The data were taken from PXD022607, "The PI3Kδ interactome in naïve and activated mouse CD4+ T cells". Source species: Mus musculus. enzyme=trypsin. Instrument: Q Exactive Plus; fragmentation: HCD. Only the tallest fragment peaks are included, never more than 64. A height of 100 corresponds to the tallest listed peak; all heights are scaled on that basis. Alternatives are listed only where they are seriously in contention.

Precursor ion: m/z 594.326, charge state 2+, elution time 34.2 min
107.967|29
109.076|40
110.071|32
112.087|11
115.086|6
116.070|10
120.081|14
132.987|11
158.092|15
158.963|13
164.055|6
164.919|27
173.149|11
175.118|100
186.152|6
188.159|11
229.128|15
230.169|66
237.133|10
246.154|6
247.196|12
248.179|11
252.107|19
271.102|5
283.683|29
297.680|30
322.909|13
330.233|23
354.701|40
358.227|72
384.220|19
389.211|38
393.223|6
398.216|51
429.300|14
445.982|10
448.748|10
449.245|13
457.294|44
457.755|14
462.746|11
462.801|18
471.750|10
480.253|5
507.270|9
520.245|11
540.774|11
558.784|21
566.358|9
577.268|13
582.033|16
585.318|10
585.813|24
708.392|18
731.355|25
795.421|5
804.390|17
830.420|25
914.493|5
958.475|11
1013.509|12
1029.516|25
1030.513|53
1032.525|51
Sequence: (+229.16)-QVHNSFAR [99%]
Modified residues: a TMT 6/10/11-plex tag on the N-terminus | Chemical formula: C49[13C]4H83N16[15N]O14 | Theoretical neutral mass: 1186.6410 Da | Matched intensity: 56% | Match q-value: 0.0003 | Protein match: Ubiquitin carboxyl-terminal hydrolase isozyme L5 (Uchl5, Q9WUP7) | Location: 138-145 | Stretches of unproven order: H3-N4
Matched peaks:
107.967|29 "unassigned"
109.076|40 "unassigned"
110.071|32 "imm H"
112.087|11 "imm R-NH3"
115.086|6 "unassigned"
116.070|10 "unassigned"
120.081|14 "imm F"
132.987|11 "unassigned"
158.092|15 "y1-NH3"
158.963|13 "unassigned"
164.055|6 "unassigned"
164.919|27 "unassigned"
173.149|11 "unassigned"
175.118|100 "y1"
186.152|6 "unassigned"
188.159|11 "unassigned"
229.128|15 "y2-NH3"
230.169|66 "tag ion"
237.133|10 "internal VH"
246.154|6 "y2"
247.196|12 "unassigned"
248.179|11 "unassigned"
252.107|19 "internal HN"
271.102|5 "unassigned"
283.683|29 "unassigned"
297.680|30 "unassigned"
322.909|13 "unassigned"
330.233|23 "a1"
354.701|40 "b4^2+"
358.227|72 "b1"
384.220|19 "unassigned"
389.211|38 "b5-H2O^2+"
393.223|6 "y3"
398.216|51 "b5^2+"
429.300|14 "a2"
445.982|10 "unassigned"
448.748|10 "unassigned"
449.245|13 "unassigned"
457.294|44 "b2"
457.755|14 "unassigned"
462.746|11 "b6-H2O^2+"
462.801|18 "unassigned"
471.750|10 "b6^2+"
480.253|5 "y4"
507.270|9 "b7^2+"
520.245|11 "unassigned"
540.774|11 "unassigned"
558.784|21 "unassigned"
566.358|9 "a3"
577.268|13 "y5-NH3"
582.033|16 "unassigned"
585.318|10 "p-H2O^2+"
585.813|24 "p-NH3^2+"
708.392|18 "b4"
731.355|25 "y6"
795.421|5 "b5"
804.390|17 "unassigned"
830.420|25 "y7"
914.493|5 "unassigned"
958.475|11 "unassigned"
1013.509|12 "unassigned"
1029.516|25 "unassigned"
1030.513|53 "unassigned"
1032.525|51 "unassigned"